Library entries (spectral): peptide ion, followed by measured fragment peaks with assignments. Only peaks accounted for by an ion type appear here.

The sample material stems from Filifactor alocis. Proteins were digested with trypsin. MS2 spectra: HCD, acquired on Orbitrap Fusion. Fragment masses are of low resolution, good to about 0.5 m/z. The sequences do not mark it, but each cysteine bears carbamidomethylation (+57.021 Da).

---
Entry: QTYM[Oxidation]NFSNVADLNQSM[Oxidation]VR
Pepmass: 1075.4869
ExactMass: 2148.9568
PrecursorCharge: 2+
mz: [1049.3, 1066.6, 784.2, 978.3, 1349.5, 985.4, 1084.3, 1050.3, 750.3, 863.3, 1350.5, 1262.5, 1148.4, 508.3, 637.3, 979.4, 1085.3, 636.2, 785.3, 986.3, 1610.6, 175.1, 1263.4, 1149.4, 230.1, 751.2, 864.4, 274.2, 212.0, 375.1, 523.2, 961.4, 1083.4]
rel: [100, 98, 50, 41, 41, 39, 37, 37, 34, 30, 28, 27, 27, 19, 18, 18, 17, 17, 16, 15, 14, 13, 13, 10, 10, 10, 10, 9, 9, 9, 9, 8, 7]
ion: ["y9", "prec-18^2", "b6-17", "y8", "y12", "b8-17", "b9-17", "y9 iso1", "y6", "y7", "y12 iso1", "y11", "y10", "y4", "b5-17", "y8 iso1", "b9-17 iso1", "y5", "b6-17 iso1", "b8-17 iso1", "y14", "y1", "y11 iso1", "y10 iso1", "b2", "y6 iso1", "y7 iso1", "y2", "b2-18", "b3-18", "b4-17", "y8-17 or y16^2", "b9-18"]
Probability: 0.99

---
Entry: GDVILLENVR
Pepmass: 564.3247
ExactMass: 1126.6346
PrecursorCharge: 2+
mz: [743.4, 630.3, 272.1, 517.3, 856.4, 744.3, 385.1, 631.3, 857.4, 388.2, 357.1, 518.2, 498.3, 244.1, 470.3, 175.1, 726.3, 173.1, 613.4, 499.4, 389.1, 955.5, 480.3, 386.2, 725.4, 274.1]
rel: [100, 70, 46, 32, 32, 31, 21, 17, 13, 13, 12, 8, 8, 7, 7, 5, 4, 3, 3, 3, 3, 2, 2, 2, 2, 2]
ion: ["y6", "y5", "b3", "y4", "y7", "y6 iso1", "b4", "y5 iso1", "y7 iso1", "y3", "a4", "y4 iso1", "b5", "a3", "a5", "y1", "y6-17", "b2", "y5-17", "b5 iso1", "y3 iso1", "y8", "b5-18", "b4 iso1", "y6-18", "y2"]
Probability: 0.99

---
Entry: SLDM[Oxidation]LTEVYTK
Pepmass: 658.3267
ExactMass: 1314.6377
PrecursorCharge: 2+
mz: [173.1, 298.1, 411.2, 740.3, 853.3, 1115.4, 201.1, 147.1, 1116.5, 510.3, 316.2, 741.4, 639.3, 248.2, 854.4]
rel: [100, 60, 54, 51, 45, 44, 41, 36, 35, 35, 25, 20, 18, 18, 17]
ion: ["a2", "b3-18", "y3", "y6", "y7", "y9", "b2", "y1", "y9 iso1", "y4", "b3", "y6 iso1", "y5", "y2", "y7 iso1"]
Probability: 0.99

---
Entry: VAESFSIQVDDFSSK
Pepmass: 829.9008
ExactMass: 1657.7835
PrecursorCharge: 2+
mz: [1125.5, 925.3, 1038.4, 698.1, 170.9, 1126.5, 908.3, 1359.4, 797.2, 1272.5, 468.2, 1039.4, 300.2, 1360.5, 387.2, 234.1, 926.2, 583.2, 143.2, 1273.5, 907.3, 798.4, 321.1, 563.6]
rel: [100, 47, 46, 42, 41, 36, 35, 33, 32, 29, 27, 26, 22, 20, 17, 15, 15, 13, 12, 12, 12, 9, 8, 8]
ion: ["y10", "y8", "y9", "y6", "b2", "y10 iso1", "y8-17", "y12", "y7", "y11", "y4", "y9 iso1", "b3", "y12 iso1", "b4", "y2", "y8 iso1", "y5", "a2", "y11 iso1", "y8-18", "y7 iso1", "y3", "y10^2"]
Probability: 0.99

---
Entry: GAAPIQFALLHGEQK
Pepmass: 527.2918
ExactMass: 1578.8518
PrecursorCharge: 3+
mz: [461.1, 577.0, 1042.5, 691.0, 806.4, 200.2, 522.1, 598.3, 586.0, 895.4, 1170.5, 642.9, 1043.5, 896.5, 807.5, 356.2, 726.8, 231.1, 824.5, 258.1, 1153.5, 1171.6, 257.2]
rel: [100, 44, 32, 31, 27, 25, 24, 23, 22, 18, 16, 16, 12, 11, 10, 9, 8, 8, 7, 6, 5, 5, 4]
ion: ["y4", "y10-18^2", "y9", "y12^2", "y7-18", "b3", "y9^2", "y5", "y10^2", "y8", "y10", "y11^2", "y9 iso1", "y8 iso1", "y7-18 iso1", "y6^2", "y13^2", "y4^2", "y7", "y2-17", "y10-17", "y10 iso1", "y2-18"]
Probability: 0.99